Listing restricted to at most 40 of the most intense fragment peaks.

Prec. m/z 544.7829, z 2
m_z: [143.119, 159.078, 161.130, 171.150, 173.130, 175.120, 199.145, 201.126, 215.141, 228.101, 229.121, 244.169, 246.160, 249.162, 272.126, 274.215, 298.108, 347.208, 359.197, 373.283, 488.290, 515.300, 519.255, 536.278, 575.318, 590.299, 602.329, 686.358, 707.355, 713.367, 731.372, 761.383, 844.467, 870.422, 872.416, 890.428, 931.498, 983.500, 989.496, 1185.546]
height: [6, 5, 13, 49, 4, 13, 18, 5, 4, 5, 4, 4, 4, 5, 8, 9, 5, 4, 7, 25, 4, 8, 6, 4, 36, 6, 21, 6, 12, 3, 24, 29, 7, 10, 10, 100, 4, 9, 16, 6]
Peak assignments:
* 175.120 = y1
* 246.160 = y2
* 488.290 = y4
* 575.318 = y5
* 761.383 = y6
* 890.428 = y7
* 989.496 = y8
* 199.145 = b2
* 872.416 = y7-H2O
* 171.150 = a2
* 536.278 = p-NH3++
* 201.126 = internal-VE-CO
* 229.121 = internal-VE
Likeliest peptide: VVEE(+57.02)SELAR
Probability: 0.85
PTMs: carbamidomethylation on E4
Calculated mass: 1087.5510 Da
Precursor mass error: +0.3 ppm
Explained intensity: 56%
Cleavages seen: 7 of 8
Species: Homo sapiens
Neutral mass: 1087.551 Da

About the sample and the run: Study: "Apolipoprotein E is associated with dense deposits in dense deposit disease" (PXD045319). Sampled organism(s): Homo sapiens. The sample: material: laser-microdissected glomeruli (FFPE kidney biopsy); clinical group: dense deposit disease. Protease used: trypsin.